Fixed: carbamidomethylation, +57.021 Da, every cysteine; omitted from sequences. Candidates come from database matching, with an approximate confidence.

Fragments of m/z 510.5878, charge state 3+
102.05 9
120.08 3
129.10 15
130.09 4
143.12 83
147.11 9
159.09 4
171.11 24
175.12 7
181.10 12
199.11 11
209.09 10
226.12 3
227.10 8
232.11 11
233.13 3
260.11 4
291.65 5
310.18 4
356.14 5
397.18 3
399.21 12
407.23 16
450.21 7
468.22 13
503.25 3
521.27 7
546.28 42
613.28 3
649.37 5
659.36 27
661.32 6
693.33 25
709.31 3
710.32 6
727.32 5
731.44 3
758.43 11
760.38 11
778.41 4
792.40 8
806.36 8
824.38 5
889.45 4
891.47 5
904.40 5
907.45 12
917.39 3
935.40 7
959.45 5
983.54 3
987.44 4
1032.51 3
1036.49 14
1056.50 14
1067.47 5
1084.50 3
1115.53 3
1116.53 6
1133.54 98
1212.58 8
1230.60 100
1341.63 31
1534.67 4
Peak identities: 147.11 (y1 +K), 310.18 (y2 +Y), 407.23 (y3 +P), 521.27 (y4 +N), 649.37 (y5 +K), 778.41 (y6 +E), 907.45 (y7 +E), 1036.49 (y8 +E), 1133.54 (y9 +P), 1230.60 (y10 +P), 171.11 (b2 +GL), 129.10 (y1-H2O), 130.09 (y1-NH3), 889.45 (y7-H2O), 1115.53 (y9-H2O), 1116.53 (y9-NH3), 1212.58 (y10-H2O), 1341.63 (y11-H2O), 143.12 (a2), 199.11 (internal EP-CO), 209.09 (internal EP-H2O), 227.10 (internal EP), 356.14 (internal PEE), 613.28 (internal PEEEK), 727.32 (internal PEEEKN), 102.05 (immonium E)
Top candidate: GLEPPEEEKNPYK, 99%
Elemental formula: C68H104N16O24; Monoisotopic mass: 1528.7409 Da; Error: +0.4 ppm; Intensity explained: 62%; Cleavages seen: 11 of 12; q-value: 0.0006; Measured neutral mass: 1528.742 Da; Order not fixed by the main ion series: G1-L2

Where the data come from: The peptides come from proteins digested with trypsin. Instrument = Orbitrap Fusion Lumos.